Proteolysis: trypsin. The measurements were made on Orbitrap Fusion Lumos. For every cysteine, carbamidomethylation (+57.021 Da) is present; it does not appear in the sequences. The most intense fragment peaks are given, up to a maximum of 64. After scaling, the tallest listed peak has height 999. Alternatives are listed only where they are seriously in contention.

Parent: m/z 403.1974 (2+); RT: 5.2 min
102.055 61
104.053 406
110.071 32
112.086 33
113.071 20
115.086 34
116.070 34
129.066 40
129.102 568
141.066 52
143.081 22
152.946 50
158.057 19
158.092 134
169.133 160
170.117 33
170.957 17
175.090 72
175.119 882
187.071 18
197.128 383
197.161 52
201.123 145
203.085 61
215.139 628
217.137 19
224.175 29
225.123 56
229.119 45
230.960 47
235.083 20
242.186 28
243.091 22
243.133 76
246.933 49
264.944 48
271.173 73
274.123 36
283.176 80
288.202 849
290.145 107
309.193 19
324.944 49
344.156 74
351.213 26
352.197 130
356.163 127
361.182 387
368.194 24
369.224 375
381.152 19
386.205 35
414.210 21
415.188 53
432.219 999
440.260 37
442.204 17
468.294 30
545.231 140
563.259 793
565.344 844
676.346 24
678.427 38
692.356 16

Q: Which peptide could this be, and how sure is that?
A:
- ELMAADR: very strong, 99%

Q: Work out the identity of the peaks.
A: a1 102.055, immonium M 104.053, immonium R-NH3 112.086, internal AA-CO 115.086, internal AA 143.081, y1-NH3 158.092, internal MA-CO 175.090, y1 175.119, internal AD 187.071, internal MA 203.085, a2 215.139, b2-H2O 225.123, b2 243.133, internal MAA 274.123, y2 290.145, y3-NH3 344.156, b3-H2O 356.163, y3 361.182, y4-H2O 414.210, y4-NH3 415.188, y4 432.219, y5 563.259, y6 676.346

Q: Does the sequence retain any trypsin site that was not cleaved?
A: None were missed.

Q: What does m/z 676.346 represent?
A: m/z 676.346: y6, the last 6 residues (LMAADR), charge 1+.